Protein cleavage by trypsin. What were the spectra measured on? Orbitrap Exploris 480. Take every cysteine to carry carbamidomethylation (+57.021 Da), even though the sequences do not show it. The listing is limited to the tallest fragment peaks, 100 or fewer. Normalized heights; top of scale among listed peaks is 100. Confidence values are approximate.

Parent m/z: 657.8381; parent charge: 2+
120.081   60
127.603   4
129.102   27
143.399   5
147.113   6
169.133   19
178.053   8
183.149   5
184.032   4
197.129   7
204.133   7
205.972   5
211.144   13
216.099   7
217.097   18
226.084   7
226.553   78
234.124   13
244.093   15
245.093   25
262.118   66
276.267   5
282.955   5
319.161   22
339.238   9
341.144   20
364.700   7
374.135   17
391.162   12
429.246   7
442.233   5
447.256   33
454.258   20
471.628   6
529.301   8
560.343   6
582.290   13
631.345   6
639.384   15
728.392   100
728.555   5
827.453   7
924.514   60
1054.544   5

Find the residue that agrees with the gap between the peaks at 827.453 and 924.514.
A difference of 97.061 is observed; it matches proline (P), residue mass 97.053.

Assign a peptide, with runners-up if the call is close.
FNEPVPNELQK - 99%

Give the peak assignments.
120.081 = immonium F, 129.102 = y1-H2O, 147.113 = y1, 169.133 = internal PV-CO, 197.129 = internal PV, 216.099 = internal NE-CO, 226.084 = internal NE-H2O, 234.124 = a2, 244.093 = internal NE, 245.093 = b2-NH3, 262.118 = b2, 341.144 = internal NEP, 364.700 = y6++, 374.135 = b3-NH3, 391.162 = b3, 582.290 = internal PNELQ, 631.345 = y5, 728.392 = y6, 827.453 = y7, 924.514 = y8

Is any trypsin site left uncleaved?
Zero.